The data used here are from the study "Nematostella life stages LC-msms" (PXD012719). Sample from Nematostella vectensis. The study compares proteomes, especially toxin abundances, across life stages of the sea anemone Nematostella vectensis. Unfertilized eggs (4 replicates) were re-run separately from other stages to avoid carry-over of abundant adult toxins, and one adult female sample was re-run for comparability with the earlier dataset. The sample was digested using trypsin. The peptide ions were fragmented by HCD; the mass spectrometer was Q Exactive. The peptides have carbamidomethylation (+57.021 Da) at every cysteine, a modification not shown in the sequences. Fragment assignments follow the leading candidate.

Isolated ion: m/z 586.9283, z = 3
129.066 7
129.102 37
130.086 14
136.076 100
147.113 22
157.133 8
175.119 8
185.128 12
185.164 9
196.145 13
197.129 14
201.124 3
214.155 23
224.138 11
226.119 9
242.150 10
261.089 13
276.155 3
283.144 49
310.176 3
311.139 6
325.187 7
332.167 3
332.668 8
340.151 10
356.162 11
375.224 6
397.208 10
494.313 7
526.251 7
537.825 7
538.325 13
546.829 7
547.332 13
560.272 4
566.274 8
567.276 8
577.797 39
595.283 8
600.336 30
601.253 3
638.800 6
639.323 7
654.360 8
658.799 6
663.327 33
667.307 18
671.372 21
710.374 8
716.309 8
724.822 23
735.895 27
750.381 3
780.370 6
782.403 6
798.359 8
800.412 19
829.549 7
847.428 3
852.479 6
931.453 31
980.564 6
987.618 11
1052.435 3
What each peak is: {"y1 +K": 147.113, "y2 +Y": 310.176, "y3 +S": 397.208, "y4 +E": 526.251, "y6 +AL": 710.374, "y7 +H": 847.428, "y11++": 595.283, "y12++ +S": 638.800, "y13++ +G": 667.307, "y14++ +D": 724.822, "y15++ +F": 798.359, "b2 +YF": 311.139, "y1-H2O": 129.102, "y1-NH3": 130.086, "y13-NH3++": 658.799, "a2": 283.144, "imm Y": 136.076}
Best match: YFDGSGGNNHALESYK (confidence 0.99)
Formula: C77H107N21O27 | Bonds covered: 11 of 15 | Protein's organism: Nematostella vectensis | Neutral mass: 1757.763 Da | Order not shown by the fragments: G6-N9, A11-L12